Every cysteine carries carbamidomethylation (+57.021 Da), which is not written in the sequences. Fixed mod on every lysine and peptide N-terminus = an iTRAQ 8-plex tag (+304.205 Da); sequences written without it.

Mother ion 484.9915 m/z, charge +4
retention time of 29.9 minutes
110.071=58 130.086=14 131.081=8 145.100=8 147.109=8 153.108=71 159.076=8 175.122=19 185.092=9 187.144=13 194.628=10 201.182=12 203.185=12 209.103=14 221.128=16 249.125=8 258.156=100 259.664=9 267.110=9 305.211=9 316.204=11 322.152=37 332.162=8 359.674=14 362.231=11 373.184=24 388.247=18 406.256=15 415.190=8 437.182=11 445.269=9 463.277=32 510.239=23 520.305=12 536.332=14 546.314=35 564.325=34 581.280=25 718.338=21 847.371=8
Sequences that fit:
1. TGTITTFEHAHN[Deamidated]M[Oxidation]R 0.75
Observed mass: 1935.937 Da
Peak annotations: 258.156 is y2-CH4SO+, 110.071 is immonium H, 322.152 is y2+, 546.314 is b3-H2O+, 564.325 is b3+, 463.277 is b2+, 510.239 is y4-CH4SO+, 406.256 is b1+, 536.332 is a3+, 437.182 is y3+, 445.269 is b2-H2O+, 305.211 is intact tag, 847.371 is y7-CH4SO+

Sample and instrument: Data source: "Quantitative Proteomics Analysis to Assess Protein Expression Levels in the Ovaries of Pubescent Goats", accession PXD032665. Species of origin: Capra hircus. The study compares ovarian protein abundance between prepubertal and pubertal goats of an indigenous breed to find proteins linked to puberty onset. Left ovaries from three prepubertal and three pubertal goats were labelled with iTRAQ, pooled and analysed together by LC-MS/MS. Recorded for this sample: strain: Anhui white goat; material: ovary; itraq mix: prepubertal and pubertal ovaries. Digested with trypsin. Measured on Q Exactive HF.